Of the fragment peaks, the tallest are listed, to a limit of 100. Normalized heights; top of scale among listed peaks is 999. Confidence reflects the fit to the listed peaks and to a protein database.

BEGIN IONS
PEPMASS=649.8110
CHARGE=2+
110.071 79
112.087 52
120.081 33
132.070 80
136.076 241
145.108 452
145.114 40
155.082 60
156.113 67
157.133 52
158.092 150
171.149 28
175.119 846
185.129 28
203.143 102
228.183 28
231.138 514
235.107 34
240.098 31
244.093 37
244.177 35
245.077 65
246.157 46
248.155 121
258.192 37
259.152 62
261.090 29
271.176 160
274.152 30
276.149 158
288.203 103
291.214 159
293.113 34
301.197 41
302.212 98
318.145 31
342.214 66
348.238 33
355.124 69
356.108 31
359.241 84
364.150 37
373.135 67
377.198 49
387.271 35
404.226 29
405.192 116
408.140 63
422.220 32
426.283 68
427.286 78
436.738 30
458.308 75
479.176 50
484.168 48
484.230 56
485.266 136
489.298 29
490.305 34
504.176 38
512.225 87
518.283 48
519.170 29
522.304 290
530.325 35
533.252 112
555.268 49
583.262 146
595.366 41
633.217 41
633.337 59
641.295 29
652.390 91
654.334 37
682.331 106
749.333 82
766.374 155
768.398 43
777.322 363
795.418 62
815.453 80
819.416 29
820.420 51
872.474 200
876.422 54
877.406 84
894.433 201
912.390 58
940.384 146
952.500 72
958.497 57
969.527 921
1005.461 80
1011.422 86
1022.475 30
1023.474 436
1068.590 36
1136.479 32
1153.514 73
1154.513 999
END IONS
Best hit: [iTRAQ4plex]-MEQDEYALR
Probability correct: 0.99
Alternatives: none
Calculated mass: 1297.6094 Da
Matched intensity: 45%
Protein: Trifunctional enzyme subunit beta, mitochondrial (Hadhb, Q99JY0)
Order not shown by the fragments: D4-E5
Explained peaks:
Imm-R-NH3: 112.087
Imm-Y: 136.076
cleaved tag: 145.108
y1-NH3: 158.092
y1: 175.119
a1: 248.155
y2-NH3: 271.176
b1: 276.149
y2: 288.203
y3-NH3: 342.214
internal-EQD-H2O: 355.124
y3: 359.241
internal-EYA: 364.150
internal-EQD: 373.135
a2: 377.198
b2: 405.192
internal-DEY: 408.140
internal-DEYA: 479.176
y4: 522.304
b3: 533.252
y5-H2O: 633.337
parent-NH3++: 641.295
y6: 766.374
b5: 777.322
y7-H2O: 876.422
y7-NH3: 877.406
y7: 894.433
a6: 912.390
b6: 940.384
y8-H2O: 1005.461
b7: 1011.422
y8: 1023.474

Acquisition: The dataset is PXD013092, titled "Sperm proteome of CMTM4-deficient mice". Sampled organism(s): Mus musculus. The proteins underwent trypsin digestion. The data come from Q Exactive.